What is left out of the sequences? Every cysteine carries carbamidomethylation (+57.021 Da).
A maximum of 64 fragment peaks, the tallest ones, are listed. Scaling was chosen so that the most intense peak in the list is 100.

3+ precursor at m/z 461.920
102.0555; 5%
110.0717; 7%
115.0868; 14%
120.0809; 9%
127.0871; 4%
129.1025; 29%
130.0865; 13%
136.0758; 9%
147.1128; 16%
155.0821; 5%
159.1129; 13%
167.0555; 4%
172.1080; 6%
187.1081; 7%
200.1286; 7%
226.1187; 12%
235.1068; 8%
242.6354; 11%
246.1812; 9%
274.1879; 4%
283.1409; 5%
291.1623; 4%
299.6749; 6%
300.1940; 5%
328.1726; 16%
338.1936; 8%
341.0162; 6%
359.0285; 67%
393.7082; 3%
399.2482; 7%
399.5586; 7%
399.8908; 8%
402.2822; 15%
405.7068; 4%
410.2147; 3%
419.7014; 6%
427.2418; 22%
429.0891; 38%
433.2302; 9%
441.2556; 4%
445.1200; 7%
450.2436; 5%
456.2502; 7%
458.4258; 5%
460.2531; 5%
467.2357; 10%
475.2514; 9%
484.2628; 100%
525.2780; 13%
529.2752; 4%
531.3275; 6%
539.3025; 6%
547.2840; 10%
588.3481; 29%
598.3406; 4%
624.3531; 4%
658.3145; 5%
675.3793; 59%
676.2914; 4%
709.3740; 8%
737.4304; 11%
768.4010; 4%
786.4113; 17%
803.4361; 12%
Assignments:
* 147.11 = y1
* 402.28 = y3
* 531.33 = y4
* 588.35 = y5
* 675.38 = y6
* 338.19 = y6^2
* 803.44 = y7
* 328.17 = b2
* 427.24 = b3
* 484.26 = b4
* 242.64 = b4^2
* 291.16 = b5^2
* 709.37 = b6
* 129.10 = y1-18
* 130.09 = y1-17
* 786.41 = y7-17
* 393.71 = y7-17^2
* 410.21 = b3-17
* 467.24 = b4-17
* 399.25 = a3
* 127.09 = int(GP-28)
* 155.08 = int(GP)
* 226.12 = int(PQ)
* 283.14 = int(GPQ)
* 102.06 = immonium E
Proposed sequence: [Carbamyl]-RQVGPQSGEVRK - 0.99
Modified residues: carbamylation on the N-terminus
Elemental formula: C56H98N22O19
Calculated mass: 1382.7379 Da
Share of listed intensity explained: 54%
From protein: Methyl-CpG-binding domain protein 1 (MBD1, Q9UIS9)
Species: Homo sapiens
Observed mass: 1382.738 Da
Order not fixed by the main ion series: R1-Q2, V10-R11

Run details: Sampled organism(s): Homo sapiens. Protein cleavage by trypsin. MS2 fragmentation method: HCD.